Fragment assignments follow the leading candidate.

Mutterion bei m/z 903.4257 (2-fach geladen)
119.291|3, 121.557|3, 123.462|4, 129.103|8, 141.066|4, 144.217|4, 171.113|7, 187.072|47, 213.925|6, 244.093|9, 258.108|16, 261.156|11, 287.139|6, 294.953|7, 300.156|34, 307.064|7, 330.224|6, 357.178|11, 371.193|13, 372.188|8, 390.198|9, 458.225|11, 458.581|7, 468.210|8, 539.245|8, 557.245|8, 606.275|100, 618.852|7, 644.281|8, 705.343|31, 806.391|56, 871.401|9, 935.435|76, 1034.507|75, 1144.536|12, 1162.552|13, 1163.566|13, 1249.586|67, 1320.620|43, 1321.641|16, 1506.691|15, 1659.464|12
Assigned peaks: 129.103 (y1-H2O); 171.113 (int LG); 187.072 (b2); 244.093 (int EN); 258.108 (int GEA); 261.156 (y2); 300.156 (b3); 357.178 (b4); 371.193 (int LGEA); 372.188 (y3-H2O); 390.198 (y3); 458.225 (int QVET); 468.210 (y8++); 539.245 (b6-H2O); 606.275 (y5); 644.281 (b7); 705.343 (y6); 806.391 (y7); 871.401 (b9); 935.435 (y8); 1034.507 (y9); 1144.536 (y10-H2O); 1162.552 (y10); 1249.586 (y11); 1320.620 (y12); 1506.691 (y14)
Leading candidate: GELGEASQVETVSEENK 99%
Molecular formula: C73H120N20O33
Intensity explained: 86%
Bonds covered: 13 of 16
Protein match: Oxysterol-binding protein-related protein 5 (OSBPL5, Q9H0X9)
Location: 352-368
Organism: Homo sapiens
Neutral mass: 1804.837 Da
Order taken from the database: G1-E2, S13-E14, N16-K17

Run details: Sample origin: Homo sapiens. The data were collected using HCD fragmentation.